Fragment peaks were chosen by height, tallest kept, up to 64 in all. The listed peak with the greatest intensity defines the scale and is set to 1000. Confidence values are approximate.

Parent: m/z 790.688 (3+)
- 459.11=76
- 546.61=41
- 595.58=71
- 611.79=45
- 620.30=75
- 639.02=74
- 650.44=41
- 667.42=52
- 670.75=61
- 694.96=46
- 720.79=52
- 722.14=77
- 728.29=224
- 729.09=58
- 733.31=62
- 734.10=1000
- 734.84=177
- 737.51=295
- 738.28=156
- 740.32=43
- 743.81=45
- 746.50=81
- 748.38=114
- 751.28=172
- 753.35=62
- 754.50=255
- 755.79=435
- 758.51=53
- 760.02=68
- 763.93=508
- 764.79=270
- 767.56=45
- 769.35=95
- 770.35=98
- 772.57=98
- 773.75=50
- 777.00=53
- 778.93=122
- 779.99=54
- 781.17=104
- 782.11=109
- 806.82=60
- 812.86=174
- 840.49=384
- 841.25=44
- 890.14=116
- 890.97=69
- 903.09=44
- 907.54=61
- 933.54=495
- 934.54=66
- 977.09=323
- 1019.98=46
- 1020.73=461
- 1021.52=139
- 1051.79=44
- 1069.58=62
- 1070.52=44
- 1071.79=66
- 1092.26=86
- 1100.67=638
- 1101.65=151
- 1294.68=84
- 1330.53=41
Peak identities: 595.58: y11++, 639.02: y12++, 728.29: b15++ or y21-H2O+++, 734.10: y21+++, 754.50: y14++, 840.49: y16++, 890.14: y17++, 933.54: y18++, 977.09: y19++, 1020.73: y20++, 1100.67: y21++
Candidates:
1) GIC[Carbamidomethyl]SSSVTAC[Carbamidomethyl]ASGTN[Deamidated]SIGEAFHR - 70%
Observed mass: 2369.042 Da

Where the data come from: The sample analysed here came from Eubacterium limosum. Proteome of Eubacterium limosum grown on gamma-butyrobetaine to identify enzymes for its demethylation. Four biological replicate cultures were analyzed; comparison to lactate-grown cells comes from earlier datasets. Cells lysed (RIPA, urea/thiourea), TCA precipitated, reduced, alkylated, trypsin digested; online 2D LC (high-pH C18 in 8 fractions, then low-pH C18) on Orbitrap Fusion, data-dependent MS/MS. Sample details: strain: ATCC 8486; genome: CP019962.1; material: cells; treatment: gamma-butyrobetaine as growth substrate; dose: 50 mM; medium: defined anaerobic low salt medium. The enzyme used for digestion was trypsin. Which instrument? Orbitrap Fusion. Fragment tolerance: 0.5 m/z.